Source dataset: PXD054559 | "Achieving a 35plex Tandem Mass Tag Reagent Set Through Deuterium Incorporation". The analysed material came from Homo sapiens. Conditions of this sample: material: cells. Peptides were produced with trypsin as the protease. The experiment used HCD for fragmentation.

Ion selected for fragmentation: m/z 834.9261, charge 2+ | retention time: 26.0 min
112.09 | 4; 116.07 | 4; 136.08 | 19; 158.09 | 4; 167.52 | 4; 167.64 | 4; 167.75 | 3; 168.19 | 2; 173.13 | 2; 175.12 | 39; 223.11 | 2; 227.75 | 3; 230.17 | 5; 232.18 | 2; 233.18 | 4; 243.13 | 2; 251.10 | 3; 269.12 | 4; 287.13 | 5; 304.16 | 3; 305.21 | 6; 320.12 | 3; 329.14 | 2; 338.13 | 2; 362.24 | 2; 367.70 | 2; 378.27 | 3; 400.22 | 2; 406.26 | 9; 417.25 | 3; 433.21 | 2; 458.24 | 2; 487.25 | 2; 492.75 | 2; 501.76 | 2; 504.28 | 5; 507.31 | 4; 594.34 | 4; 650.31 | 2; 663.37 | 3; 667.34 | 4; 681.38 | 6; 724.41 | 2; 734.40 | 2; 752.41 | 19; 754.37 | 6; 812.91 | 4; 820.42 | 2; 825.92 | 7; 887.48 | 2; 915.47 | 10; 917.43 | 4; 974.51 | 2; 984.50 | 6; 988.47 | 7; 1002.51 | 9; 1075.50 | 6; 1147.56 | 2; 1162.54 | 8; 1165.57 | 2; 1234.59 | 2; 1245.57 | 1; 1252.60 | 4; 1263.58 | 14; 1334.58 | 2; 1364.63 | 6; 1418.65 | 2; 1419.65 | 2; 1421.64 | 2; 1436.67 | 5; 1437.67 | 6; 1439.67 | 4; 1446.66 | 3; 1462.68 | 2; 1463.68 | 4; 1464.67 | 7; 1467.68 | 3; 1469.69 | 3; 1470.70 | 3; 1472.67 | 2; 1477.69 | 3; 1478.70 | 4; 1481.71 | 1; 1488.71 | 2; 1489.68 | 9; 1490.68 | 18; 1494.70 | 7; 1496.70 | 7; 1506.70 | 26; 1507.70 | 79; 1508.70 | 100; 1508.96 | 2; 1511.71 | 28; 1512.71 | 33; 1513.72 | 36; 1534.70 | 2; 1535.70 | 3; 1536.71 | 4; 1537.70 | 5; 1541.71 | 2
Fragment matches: 175.12 = y1; 304.16 = y2; 417.25 = y3; 504.28 = y4; 667.34 = y5; 754.37 = y6; 917.43 = y7; 988.47 = y8; 1075.50 = y9; 1162.54 = y10; 1263.58 = y11; 406.26 = b1; 507.31 = b2; 594.34 = b3; 681.38 = b4; 752.41 = b5; 915.47 = b6; 1002.51 = b7; 1165.57 = b8; 1252.60 = b9; 158.09 = y1-NH3; 287.13 = y2-NH3; 400.22 = y3-NH3; 487.25 = y4-NH3; 650.31 = y5-NH3; 1245.57 = y11-H2O; 663.37 = b4-H2O; 734.40 = b5-H2O; 984.50 = b7-H2O; 1147.56 = b8-H2O; 1234.59 = b9-H2O; 378.27 = a1; 724.41 = a5; 887.48 = a6; 974.51 = a7; 825.92 = prec-H2O++; 320.12 = SYS-H2O internal; 338.13 = SYS internal; 112.09 = Imm-R-NH3; 136.08 = Imm-Y; 305.21 = whole tag
Best hit: (tmtpro)-TTSSAYSYSLER (confidence 99%)
Bond coverage: 11 of 11; Source protein: Pyruvate dehydrogenase phosphatase regulatory subunit, mitochondrial (PDPR, Q8NCN5); Residues: 799-810; Species: Homo sapiens; Neutral mass: 1667.838 Da; Order taken from the database: none